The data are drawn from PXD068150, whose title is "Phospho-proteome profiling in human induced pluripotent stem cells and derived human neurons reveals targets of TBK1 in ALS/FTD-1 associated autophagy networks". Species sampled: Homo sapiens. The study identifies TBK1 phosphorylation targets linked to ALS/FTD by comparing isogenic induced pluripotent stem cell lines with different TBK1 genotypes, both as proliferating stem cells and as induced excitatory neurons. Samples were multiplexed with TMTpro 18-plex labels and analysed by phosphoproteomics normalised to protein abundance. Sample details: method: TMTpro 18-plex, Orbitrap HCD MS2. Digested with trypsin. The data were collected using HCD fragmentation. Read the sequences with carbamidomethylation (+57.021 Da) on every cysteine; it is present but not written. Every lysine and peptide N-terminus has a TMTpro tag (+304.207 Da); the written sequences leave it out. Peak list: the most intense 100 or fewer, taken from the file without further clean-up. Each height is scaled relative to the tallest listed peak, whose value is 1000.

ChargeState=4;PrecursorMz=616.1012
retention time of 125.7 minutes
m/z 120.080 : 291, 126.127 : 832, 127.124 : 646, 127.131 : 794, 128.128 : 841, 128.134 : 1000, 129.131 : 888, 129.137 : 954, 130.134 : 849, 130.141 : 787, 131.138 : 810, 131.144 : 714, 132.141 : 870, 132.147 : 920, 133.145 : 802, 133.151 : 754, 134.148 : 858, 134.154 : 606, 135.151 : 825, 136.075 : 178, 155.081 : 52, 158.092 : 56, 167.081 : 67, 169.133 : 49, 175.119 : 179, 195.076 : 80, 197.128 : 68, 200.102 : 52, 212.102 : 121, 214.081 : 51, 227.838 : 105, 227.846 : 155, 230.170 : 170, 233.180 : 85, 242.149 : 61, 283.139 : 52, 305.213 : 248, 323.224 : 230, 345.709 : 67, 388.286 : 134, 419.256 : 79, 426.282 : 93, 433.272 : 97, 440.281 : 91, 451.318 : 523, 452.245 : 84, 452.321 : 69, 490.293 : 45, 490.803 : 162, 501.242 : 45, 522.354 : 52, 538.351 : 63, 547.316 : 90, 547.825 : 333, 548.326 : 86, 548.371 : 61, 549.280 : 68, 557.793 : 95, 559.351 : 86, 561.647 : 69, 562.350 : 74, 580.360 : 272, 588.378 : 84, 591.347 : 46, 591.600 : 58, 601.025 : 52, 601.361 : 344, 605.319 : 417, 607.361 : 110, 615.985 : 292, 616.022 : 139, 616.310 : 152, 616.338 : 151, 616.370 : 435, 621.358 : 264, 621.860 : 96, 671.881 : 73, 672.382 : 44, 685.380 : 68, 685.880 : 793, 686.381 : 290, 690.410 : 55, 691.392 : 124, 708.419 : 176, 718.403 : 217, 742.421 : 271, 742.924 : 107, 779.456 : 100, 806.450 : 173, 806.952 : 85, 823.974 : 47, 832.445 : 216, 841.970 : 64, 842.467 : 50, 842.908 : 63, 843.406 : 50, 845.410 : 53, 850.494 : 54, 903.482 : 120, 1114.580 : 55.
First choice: NKENFELQAAQEK
Certainty: confident
Alternative assignments: -
Mods: only the fixed ones
Theoretical neutral mass: 2460.3794 Da
Precursor error: -1.5 ppm
Matched intensity: 76%
Cleavages seen: 12 of 12
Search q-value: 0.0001
Species: Homo sapiens
Precursor neutral mass: 2460.376 Da
Order not fixed by the main ion series: none
Interpreted peaks: 120.080 Imm-F, 126.127 tag reporter, 127.124 tag reporter, 127.131 tag reporter, 128.128 tag reporter, 128.134 tag reporter, 129.131 tag reporter, 129.137 tag reporter, 130.134 tag reporter, 130.141 tag reporter, 131.138 tag reporter, 131.144 tag reporter, 132.141 tag reporter, 132.147 tag reporter, 133.145 tag reporter, 133.151 tag reporter, 134.148 tag reporter, 134.154 tag reporter, 135.151 tag reporter, 305.213 intact tag, 345.709 y3-H2O++, 419.256 b1, 426.282 b2++, 451.318 y1, 452.321 y1 13C, 490.803 b3++, 547.825 b4++, 548.326 b4++ 13C, 562.350 y2-H2O, 580.360 y2, 621.358 b5++, 621.860 b5++ 13C, 685.880 b6++, 686.381 b6++ 13C, 690.410 y3-H2O, 691.392 y3-NH3, 708.419 y3, 742.421 b7++, 742.924 b7++ 13C, 779.456 y4, 806.450 b8++, 806.952 b8++ 13C, 841.970 b9++, 842.467 b9++ 13C, 850.494 y5